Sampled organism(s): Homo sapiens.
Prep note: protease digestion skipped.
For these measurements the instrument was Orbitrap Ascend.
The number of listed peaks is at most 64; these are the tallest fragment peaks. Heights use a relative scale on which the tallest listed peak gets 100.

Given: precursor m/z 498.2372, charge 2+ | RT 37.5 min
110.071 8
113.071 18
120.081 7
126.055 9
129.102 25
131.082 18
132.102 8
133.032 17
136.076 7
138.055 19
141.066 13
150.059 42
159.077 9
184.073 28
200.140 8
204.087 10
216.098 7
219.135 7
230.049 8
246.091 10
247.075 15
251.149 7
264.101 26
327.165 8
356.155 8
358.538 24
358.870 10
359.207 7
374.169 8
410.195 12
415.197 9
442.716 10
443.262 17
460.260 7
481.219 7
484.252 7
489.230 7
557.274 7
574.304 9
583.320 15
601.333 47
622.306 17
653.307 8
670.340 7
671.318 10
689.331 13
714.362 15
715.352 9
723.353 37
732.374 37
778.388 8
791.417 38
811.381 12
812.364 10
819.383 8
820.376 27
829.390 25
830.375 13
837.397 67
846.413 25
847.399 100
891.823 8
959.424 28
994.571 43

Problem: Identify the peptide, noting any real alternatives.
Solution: GTNTKVMNM
How sure: 0.99

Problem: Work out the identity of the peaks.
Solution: 150.059 [y1], 264.101 [y2], 622.306 [y5], 723.353 [y6], 837.397 [y7], 159.077 [b2], 374.169 [b4], 601.333 [b6], 732.374 [b7], 846.413 [b8], 246.091 [y2-H2O], 247.075 [y2-NH3], 819.383 [y7-H2O], 820.376 [y7-NH3], 410.195 [y7-H2O++], 141.066 [b2-H2O], 356.155 [b4-H2O], 484.252 [b5-H2O], 583.320 [b6-H2O], 714.362 [b7-H2O], 715.352 [b7-NH3], 829.390 [b8-NH3], 415.197 [b8-NH3++], 131.082 [a2], 489.230 [precursor-H2O++], 216.098 [int TN], 443.262 [int NTKV], 460.260 [int TKVM]